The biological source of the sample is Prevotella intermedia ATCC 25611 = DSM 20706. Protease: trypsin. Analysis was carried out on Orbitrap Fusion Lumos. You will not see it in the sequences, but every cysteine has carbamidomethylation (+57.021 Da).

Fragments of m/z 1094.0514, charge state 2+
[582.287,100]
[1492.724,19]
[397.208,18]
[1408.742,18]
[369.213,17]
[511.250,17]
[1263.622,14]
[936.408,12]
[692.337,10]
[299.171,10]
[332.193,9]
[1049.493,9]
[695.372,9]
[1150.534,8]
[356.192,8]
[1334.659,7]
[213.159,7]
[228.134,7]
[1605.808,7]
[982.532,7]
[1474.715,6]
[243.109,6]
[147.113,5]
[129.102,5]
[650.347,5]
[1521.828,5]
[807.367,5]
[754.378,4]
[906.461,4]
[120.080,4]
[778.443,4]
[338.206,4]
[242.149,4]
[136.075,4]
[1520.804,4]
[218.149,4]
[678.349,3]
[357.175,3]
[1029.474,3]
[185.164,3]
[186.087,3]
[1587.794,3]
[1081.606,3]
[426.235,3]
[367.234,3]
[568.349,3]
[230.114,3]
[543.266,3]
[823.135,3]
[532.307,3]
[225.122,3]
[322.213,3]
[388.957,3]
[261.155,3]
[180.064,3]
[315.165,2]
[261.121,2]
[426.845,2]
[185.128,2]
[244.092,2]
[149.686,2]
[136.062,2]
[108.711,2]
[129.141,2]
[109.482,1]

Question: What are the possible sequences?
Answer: (pyro)-QTAINAIGTALTIEDCTVNAK (prob. 0.99)

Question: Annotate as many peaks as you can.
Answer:
147.113 y1
218.149 y2
332.193 y3
532.307 y5
692.337 y6
807.367 y7
936.408 y8
1049.493 y9
1150.534 y10
1263.622 y11
1334.659 y12
1492.724 y14
1605.808 y15
397.208 b4
511.250 b5
582.287 b6
695.372 b7
129.102 y1-H2O
315.165 y3-NH3
1474.715 y14-H2O
1587.794 y15-H2O
678.349 b7-NH3
906.461 b10-H2O
369.213 a4
185.128 int AI
186.087 int NA
228.134 int IN
230.114 int GTA
242.149 int AIG
299.171 int AIN
356.192 int NAIG
Apparently also in the isolation window: VIVNQIIPTEVGFFNGIISK (2+), giving b2 213.159, y7 778.443, y9 982.532, y10 1081.606, y13 1408.742, y14 1521.828